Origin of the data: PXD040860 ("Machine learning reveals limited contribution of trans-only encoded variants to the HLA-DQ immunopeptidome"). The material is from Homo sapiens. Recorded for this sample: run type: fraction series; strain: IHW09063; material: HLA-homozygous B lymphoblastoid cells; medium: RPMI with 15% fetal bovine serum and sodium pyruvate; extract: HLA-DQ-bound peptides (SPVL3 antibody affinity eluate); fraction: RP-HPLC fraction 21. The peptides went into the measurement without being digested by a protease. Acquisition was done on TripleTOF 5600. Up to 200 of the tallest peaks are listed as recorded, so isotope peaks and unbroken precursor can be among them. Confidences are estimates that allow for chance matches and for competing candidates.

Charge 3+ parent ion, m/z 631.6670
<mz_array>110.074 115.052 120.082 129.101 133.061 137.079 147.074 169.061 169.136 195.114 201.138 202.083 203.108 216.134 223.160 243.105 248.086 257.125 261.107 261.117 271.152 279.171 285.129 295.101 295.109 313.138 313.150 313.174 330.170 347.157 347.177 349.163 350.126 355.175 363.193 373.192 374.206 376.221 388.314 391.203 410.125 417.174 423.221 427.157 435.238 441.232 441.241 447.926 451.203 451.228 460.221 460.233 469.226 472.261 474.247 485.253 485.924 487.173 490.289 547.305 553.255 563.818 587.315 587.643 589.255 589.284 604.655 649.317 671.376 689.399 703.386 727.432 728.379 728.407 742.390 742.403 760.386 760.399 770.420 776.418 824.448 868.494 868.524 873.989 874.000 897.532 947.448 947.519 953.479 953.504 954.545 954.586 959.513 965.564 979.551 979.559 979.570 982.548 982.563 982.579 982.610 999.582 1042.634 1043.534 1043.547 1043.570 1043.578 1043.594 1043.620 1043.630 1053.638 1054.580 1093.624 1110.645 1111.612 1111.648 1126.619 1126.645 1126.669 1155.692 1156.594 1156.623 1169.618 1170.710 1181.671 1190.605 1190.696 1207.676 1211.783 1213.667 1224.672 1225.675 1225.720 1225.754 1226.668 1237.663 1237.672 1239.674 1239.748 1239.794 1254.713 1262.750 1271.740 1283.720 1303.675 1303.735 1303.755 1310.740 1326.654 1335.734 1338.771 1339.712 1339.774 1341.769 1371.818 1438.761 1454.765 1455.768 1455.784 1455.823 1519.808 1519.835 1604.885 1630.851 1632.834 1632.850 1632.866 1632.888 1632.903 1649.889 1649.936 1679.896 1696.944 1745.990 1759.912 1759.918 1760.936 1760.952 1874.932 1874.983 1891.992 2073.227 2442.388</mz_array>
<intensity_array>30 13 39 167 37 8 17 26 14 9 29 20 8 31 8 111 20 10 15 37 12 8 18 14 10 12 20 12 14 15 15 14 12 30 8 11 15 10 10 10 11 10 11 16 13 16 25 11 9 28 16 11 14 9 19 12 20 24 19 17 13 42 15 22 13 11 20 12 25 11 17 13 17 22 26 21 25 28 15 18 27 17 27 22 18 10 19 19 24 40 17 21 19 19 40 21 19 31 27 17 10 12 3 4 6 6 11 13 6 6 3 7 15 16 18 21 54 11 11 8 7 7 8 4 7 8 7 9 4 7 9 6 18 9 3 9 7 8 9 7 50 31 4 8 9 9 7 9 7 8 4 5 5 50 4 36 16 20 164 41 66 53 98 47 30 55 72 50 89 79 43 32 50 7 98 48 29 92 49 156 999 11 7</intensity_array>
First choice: NSKFHRVIKDFM[+15.9949]IQGG - highly likely, 90%
Mods: oxidation on M12; Elemental formula: C84H133N25O23S; Calculated mass: 1891.9727 Da; Error: +3.4 ppm; Matched intensity: 21%; Backbone bonds with an ion: 10 of 15; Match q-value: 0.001; Protein: Peptidyl-prolyl cis-trans isomerase B (PPIB, P23284); Protein positions: 90-105
Peak annotations: 133.06 [y2] | 261.12 [y3] | 374.21 [y4] | 202.08 [b2] | 330.17 [b3] | 770.42 [b6] | 435.24 [b7++] | 982.56 [b8] | 1110.65 [b9] | 1225.72 [b10] | 1519.81 [b12] | 760.40 [b12++] | 1632.87 [b13] | 1760.95 [b14] | 115.05 [y2-H2O] | 243.11 [y3-H2O] | 313.15 [b3-NH3] | 460.22 [b4-NH3] | 965.56 [b8-NH3] | 1093.62 [b9-NH3] | 547.31 [b9-NH3++] | 1207.68 [b10-H2O] | 1455.78 [b12-CH4SO] | 1696.94 [b14-CH4SO] | 1604.89 [a13] | 110.07 [imm. H] | 120.08 [imm. F] | 1111.65 [b9 13C]